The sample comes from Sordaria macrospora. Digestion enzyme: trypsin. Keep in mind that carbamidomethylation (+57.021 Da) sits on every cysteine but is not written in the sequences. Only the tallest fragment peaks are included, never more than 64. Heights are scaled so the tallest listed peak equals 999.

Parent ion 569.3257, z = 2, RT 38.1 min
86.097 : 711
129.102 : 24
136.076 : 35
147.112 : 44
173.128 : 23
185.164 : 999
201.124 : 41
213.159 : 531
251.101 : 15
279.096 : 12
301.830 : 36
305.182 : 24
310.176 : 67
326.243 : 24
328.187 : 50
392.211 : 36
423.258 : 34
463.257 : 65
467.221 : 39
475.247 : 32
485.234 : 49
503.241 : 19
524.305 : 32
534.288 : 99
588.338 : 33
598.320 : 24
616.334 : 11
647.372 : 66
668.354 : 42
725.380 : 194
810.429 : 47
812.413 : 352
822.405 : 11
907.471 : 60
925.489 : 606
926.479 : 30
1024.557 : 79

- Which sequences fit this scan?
  IVLSGGSTLYK (highly likely)

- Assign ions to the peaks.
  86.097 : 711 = imm. L/I
129.102 : 24 = y1-H2O
136.076 : 35 = imm. Y
147.112 : 44 = y1
173.128 : 23 = LS-CO internal
185.164 : 999 = a2
201.124 : 41 = LS internal
213.159 : 531 = b2
251.101 : 15 = ?
279.096 : 12 = ?
301.830 : 36 = ?
305.182 : 24 = ?
310.176 : 67 = y2
326.243 : 24 = b3
328.187 : 50 = ?
392.211 : 36 = ?
423.258 : 34 = y3
463.257 : 65 = y9 2+
467.221 : 39 = ?
475.247 : 32 = ?
485.234 : 49 = ?
503.241 : 19 = ?
524.305 : 32 = y4
534.288 : 99 = ?
588.338 : 33 = ?
598.320 : 24 = ?
616.334 : 11 = ?
647.372 : 66 = ?
668.354 : 42 = y6
725.380 : 194 = y7
810.429 : 47 = ?
812.413 : 352 = y8
822.405 : 11 = ?
907.471 : 60 = ?
925.489 : 606 = y9
926.479 : 30 = ?
1024.557 : 79 = y10

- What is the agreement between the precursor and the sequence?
  The error is -6.4 ppm relative to the theoretical m/z of 569.3293.

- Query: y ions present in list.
  y1, y2, y3, y4, y6, y7, y8, y9 and y10.

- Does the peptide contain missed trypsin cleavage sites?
  The peptide contains none.